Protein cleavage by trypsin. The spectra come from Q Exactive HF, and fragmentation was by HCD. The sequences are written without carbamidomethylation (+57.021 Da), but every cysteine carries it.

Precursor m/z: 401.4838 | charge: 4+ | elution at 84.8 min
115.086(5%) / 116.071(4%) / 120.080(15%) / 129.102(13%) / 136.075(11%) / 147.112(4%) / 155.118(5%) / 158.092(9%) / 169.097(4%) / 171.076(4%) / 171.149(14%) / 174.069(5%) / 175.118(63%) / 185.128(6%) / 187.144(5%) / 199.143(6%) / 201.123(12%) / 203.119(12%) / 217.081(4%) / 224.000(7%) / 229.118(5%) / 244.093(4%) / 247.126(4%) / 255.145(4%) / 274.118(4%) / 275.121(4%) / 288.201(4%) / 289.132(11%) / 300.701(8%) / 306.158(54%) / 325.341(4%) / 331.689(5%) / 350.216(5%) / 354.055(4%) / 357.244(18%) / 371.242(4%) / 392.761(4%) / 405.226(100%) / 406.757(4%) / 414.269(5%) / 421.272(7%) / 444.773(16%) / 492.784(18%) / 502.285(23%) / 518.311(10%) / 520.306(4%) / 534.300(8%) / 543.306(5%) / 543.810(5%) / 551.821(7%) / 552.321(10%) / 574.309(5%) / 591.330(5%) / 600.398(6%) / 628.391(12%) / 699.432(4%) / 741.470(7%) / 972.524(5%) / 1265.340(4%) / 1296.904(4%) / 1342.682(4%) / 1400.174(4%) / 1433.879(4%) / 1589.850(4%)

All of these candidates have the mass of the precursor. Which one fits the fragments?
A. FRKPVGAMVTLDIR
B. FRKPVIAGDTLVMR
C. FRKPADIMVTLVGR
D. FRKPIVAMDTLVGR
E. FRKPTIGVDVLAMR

Select B (FRKPVIAGDTLVMR). The b and y ion matches total 3 for A, 11 for B, 3 for C, 4 for D and 2 for E.

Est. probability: 0.99
Interpreted peaks:
Imm-F: 120.080
y1-NH3: 158.092
y1: 175.118
int(IA): 185.128
y3++: 203.119
int(DT): 217.081
int(AGD): 244.093
y2-NH3: 289.132
y2: 306.158
b6++: 371.242
y3: 405.226
b7++: 406.757
b9++: 492.784
y4: 518.311
b10-H2O++: 534.300
b10++: 543.306
b10++ 13C: 543.810
b11-NH3++: 591.330
a5: 600.398
b5: 628.391
b6: 741.470